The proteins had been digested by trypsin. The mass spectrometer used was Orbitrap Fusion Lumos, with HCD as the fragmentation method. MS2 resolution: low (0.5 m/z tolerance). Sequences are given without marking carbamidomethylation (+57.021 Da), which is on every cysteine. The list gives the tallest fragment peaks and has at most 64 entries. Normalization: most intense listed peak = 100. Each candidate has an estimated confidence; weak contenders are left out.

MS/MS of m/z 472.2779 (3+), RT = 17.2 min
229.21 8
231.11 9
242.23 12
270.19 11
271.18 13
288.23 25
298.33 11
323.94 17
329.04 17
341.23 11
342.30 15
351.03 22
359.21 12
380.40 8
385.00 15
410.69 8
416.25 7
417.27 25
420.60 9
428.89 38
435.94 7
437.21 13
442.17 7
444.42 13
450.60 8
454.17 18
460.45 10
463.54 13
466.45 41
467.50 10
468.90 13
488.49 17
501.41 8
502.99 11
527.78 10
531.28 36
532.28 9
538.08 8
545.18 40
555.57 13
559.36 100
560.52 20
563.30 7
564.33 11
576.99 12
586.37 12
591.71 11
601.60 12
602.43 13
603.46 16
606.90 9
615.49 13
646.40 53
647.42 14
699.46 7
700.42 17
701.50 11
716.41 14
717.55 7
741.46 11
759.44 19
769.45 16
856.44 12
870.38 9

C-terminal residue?
Arginine, R.

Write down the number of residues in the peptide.
12 residues.

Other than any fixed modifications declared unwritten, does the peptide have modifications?
No, none to report.

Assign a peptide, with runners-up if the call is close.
{"RIMSAPLTKELR": "99%"}

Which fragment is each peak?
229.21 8 ?
231.11 9 ?
242.23 12 a2+
270.19 11 b2+
271.18 13 ?
288.23 25 y2+
298.33 11 ?
323.94 17 ?
329.04 17 ?
341.23 11 ?
342.30 15 ?
351.03 22 ?
359.21 12 ?
380.40 8 y6++
385.00 15 ?
410.69 8 ?
416.25 7 ?
417.27 25 y3+
420.60 9 ?
428.89 38 y7++
435.94 7 b8++
437.21 13 ?
442.17 7 ?
444.42 13 ?
450.60 8 ?
454.17 18 ?
460.45 10 ?
463.54 13 ?
466.45 41 parent-H2O+++
467.50 10 ?
468.90 13 ?
488.49 17 ?
501.41 8 ?
502.99 11 ?
527.78 10 ?
531.28 36 a5+
532.28 9 ?
538.08 8 ?
545.18 40 y4+
555.57 13 ?
559.36 100 b5+
560.52 20 b5+ M+1
563.30 7 ?
564.33 11 b10++ or y10-H2O++
576.99 12 ?
586.37 12 ?
591.71 11 ?
601.60 12 ?
602.43 13 ?
603.46 16 ?
606.90 9 ?
615.49 13 ?
646.40 53 y5+
647.42 14 y5+ M+1
699.46 7 ?
700.42 17 ?
701.50 11 ?
716.41 14 ?
717.55 7 ?
741.46 11 ?
759.44 19 y6+
769.45 16 b7+
856.44 12 ?
870.38 9 ?